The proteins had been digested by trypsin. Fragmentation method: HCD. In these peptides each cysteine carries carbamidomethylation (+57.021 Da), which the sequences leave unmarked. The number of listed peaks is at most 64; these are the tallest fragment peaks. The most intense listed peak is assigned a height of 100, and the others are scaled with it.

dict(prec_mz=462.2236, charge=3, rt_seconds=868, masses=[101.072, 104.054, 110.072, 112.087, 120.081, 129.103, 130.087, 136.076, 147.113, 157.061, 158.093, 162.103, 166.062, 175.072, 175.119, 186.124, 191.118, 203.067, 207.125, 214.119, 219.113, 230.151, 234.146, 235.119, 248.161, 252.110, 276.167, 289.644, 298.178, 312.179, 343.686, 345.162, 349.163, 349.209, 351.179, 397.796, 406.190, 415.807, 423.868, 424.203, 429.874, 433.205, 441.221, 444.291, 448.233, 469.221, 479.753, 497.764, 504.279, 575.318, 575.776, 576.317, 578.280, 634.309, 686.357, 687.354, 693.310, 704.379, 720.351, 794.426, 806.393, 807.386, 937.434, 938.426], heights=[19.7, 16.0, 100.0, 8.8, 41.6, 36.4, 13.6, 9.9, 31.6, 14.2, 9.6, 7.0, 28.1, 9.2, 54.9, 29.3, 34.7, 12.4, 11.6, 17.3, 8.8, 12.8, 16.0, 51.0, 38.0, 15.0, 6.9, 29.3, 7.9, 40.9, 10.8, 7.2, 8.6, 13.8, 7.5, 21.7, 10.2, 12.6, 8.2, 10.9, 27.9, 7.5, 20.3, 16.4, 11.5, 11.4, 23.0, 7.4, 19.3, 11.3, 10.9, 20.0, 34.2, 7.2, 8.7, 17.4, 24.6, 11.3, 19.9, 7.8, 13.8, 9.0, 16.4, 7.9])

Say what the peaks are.
y1 +R 175.119
y2 +H 312.179
y3 +E 441.221
y4 +H 578.280
y4^2 289.644
y5 +D 693.310
y6 +I 806.393
y7 +M 937.434
y7^2 469.221
y9^2 +NV 575.776
y10^3 +H 429.874
b2 +PH 235.119
b3 +N 349.163
b4 +V 448.233
b7 +MID 807.386
y1-NH3 158.093
a2 207.125
internal NVM 345.162
internal HNV 351.179
M immonium 104.054
H immonium 110.072
R-NH3 immonium 112.087

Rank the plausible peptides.
PHNVMIDHEHR (confidence 0.99)